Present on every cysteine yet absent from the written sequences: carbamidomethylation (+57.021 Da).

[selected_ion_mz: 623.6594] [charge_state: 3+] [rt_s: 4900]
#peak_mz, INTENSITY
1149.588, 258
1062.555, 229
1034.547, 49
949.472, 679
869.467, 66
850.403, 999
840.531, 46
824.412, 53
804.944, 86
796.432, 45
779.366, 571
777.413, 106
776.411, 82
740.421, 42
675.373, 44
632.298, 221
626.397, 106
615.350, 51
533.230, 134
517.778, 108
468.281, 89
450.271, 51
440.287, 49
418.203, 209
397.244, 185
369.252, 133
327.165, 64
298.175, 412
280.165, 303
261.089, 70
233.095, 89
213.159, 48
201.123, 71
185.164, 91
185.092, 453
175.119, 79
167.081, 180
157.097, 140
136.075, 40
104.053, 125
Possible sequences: {"MEEIQFNHTLPIQLR": "90%"}
Formula: C83H133N23O24S; Monoisotopic mass: 1867.9615 Da; Precursor mass error: -2.7 ppm; Share of listed intensity explained: 12%; Bonds covered: 6 of 14; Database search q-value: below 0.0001; Neutral mass: 1867.956 Da
Assignments: imm. M at 104.053, y5 at 626.397, a2 at 233.095, y13²⁺ at 804.944, y1 at 175.119, b2 at 261.089, y14²⁺ at 869.467, y7 at 840.531, y13-NH3²⁺ at 796.432, y11-NH3²⁺ at 675.373, y12²⁺ at 740.421

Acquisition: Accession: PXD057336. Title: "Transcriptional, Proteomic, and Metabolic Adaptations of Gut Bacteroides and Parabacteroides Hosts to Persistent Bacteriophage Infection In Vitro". Proteolysis: trypsin. Instrument: Orbitrap Exploris 480; fragmentation: HCD.